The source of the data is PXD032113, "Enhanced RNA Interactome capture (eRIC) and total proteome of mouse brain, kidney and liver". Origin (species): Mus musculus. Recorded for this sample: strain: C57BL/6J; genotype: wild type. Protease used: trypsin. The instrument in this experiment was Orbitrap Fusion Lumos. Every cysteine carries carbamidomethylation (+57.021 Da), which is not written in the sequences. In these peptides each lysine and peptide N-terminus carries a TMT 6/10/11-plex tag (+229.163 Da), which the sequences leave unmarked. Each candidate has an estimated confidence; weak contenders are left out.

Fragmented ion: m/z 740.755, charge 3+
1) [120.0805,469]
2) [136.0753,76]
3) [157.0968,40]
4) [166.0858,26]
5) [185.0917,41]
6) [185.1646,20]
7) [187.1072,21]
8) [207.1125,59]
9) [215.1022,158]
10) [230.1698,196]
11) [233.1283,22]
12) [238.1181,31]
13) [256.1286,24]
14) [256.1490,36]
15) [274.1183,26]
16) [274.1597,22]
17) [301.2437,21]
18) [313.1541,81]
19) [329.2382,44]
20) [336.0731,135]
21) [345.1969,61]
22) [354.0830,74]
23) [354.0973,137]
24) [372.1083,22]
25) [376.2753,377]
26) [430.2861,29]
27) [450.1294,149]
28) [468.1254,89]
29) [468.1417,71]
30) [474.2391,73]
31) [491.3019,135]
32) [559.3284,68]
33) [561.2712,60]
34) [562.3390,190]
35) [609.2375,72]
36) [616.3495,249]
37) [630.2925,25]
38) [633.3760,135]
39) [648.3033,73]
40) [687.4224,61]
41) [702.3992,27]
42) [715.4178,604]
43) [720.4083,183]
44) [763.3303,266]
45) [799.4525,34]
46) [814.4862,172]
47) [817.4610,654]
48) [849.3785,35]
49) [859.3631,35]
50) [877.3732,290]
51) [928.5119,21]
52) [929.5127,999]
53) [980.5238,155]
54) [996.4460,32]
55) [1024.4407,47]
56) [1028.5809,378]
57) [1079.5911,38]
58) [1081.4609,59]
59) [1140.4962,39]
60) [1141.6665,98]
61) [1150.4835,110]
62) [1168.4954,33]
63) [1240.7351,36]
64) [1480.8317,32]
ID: VTEGVVDVIVYPSAADK, probability 0.99
Chemical formula: C95[13C]8H168N20[15N]2O31
Monoisotopic mass: 2219.2455 Da
Protein: APOBEC1 complementation factor (A1cf, Q5YD48)
Residues: 159-175
Taxon: Mus musculus
Labelled peaks: imm Y = 136.0753, internal-GV = 157.0968, internal-PS = 185.0917, internal-VD-CO = 187.1072, internal-VD = 215.1022, tag ion = 230.1698, internal-PSA-H2O = 238.1181, internal-PSA = 256.1286, a1 = 301.2437, b1 = 329.2382, y1 = 376.2753, b2 = 430.2861, y2 = 491.3019, b3 = 559.3284, y3 = 562.3390, b4 = 616.3495, y4 = 633.3760, a5 = 687.4224, y5-H2O = 702.3992, b5 = 715.4178, y5 = 720.4083, y6-H2O = 799.4525, b6 = 814.4862, y6 = 817.4610, b7 = 929.5127, y7 = 980.5238, b8 = 1028.5809, y8 = 1079.5911, b9 = 1141.6665, b10 = 1240.7351